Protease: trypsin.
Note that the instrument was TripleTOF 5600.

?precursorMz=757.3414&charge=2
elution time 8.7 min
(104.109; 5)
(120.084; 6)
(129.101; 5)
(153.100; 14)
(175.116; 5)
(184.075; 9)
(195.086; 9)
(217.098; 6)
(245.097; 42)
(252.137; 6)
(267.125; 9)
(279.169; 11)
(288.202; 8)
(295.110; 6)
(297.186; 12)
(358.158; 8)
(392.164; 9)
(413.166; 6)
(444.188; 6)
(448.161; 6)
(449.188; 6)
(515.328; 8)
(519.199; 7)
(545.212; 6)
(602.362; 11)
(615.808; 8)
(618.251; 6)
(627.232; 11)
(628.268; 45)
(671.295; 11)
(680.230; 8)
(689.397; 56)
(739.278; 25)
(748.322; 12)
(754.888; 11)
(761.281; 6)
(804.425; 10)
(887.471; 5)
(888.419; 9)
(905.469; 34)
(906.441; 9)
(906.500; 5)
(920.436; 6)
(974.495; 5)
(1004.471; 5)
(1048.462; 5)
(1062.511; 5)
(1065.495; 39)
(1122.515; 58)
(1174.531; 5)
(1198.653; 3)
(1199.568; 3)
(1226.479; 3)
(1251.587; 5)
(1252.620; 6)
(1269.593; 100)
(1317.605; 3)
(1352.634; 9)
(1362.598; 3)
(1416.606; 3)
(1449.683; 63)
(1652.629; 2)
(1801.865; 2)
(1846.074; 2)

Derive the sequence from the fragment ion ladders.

In neutral form, the 2+ precursor at m/z 757.3414 has a mass of 1512.668 Da.

Stepping through the y ions from the C-terminus, beginning from water plus a proton (19.018):
y1 175.116: +156.098 = R
y2 288.202: +113.086 = L/I
y4 515.328: +227.126 = tentatively A + R, or L/I + N, or Q + V, order unknown
y5 602.362: +87.034 = S
y6 689.397: +87.035 = S
y7 804.425: +115.028 = D
y8 905.469: +101.044 = T
y9 1065.495: +160.026 = C(+57.02)
y10 1122.515: +57.020 = G
y11 1269.593: +147.078 = F
Whole peptide (MH+) minus the last y ion: 244.08 = tentatively D + E, or M(+15.99) + P, order unknown

The b-ion series, read from the N-terminus, with a start of 1.007 (one proton):
b2 245.097: +244.090 = tentatively M(+15.99) + P, order unknown
b3 392.164: +147.067 = F
b4 449.188: +57.024 = G
b? 1226.479: +777.291 = an open gap
Last b ion to MH+ minus water: 269.19 = tentatively L/I + R, order unknown

These steps get as far as [244.090 Da]FGC[Carbamidomethyl]TDSS[227.126 Da]LR, leaving the gaps open. Any L could be I.

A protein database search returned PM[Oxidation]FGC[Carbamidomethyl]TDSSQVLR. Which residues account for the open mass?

244.090 = PM[Oxidation] (calculated 244.088)
227.126 = QV (calculated 227.127)
Calculated mass 1512.670 Da; observed 1512.668 Da.

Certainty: 98%
Peaks accounted for:
175.116: y1 +R
288.202: y2 +L
515.328: y4 +QV
602.362: y5 +S
689.397: y6 +S
804.425: y7 +D
905.469: y8 +T
1065.495: y9 +C[Carbamidomethyl]
1122.515: y10 +G
1269.593: y11 +F
1416.606: y12 +M[Oxidation]
245.097: b2 +PM[Oxidation]
392.164: b3 +F
449.188: b4 +G
1226.479: b11
887.471: y8-H2O
1048.462: y9-NH3
1251.587: y11-H2O
1352.634: y12-CH4SO
217.098: a2
295.110: internal-M[Oxidation]F